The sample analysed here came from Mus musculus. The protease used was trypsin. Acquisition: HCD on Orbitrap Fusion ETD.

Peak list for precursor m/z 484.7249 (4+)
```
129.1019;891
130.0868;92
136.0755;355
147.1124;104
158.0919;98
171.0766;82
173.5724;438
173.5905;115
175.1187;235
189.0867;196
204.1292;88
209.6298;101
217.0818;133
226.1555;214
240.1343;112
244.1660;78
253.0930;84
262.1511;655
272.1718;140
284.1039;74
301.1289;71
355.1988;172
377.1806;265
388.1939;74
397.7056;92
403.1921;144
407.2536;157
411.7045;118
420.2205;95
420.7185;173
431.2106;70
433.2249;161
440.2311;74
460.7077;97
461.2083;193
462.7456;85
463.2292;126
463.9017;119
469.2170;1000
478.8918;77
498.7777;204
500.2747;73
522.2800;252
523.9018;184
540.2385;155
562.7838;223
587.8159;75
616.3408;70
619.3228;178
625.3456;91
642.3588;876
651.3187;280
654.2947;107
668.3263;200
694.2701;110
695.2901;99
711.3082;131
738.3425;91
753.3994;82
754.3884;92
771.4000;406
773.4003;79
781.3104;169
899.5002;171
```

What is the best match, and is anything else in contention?
RLHDEKEETSGNYDSR, 99%

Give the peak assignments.
136.0755 [imm Y]; 158.0919 [y1-NH3]; 175.1187 [y1]; 204.1292 [b3 2+]; 262.1511 [y2]; 377.1806 [y3]; 407.2536 [b3]; 522.2800 [b4]; 540.2385 [y4]; 651.3187 [b5]; 654.2947 [y5]; 694.2701 [y6-NH3]; 711.3082 [y6]; 781.3104 [y7-NH3]

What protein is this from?
Protein diaphanous homolog 1 (Diaph1, O08808), residues 188 to 203.

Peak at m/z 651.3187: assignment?
Peak at m/z 651.3187, assigned b5: the first 5 residues (RLHDE), charge 1+.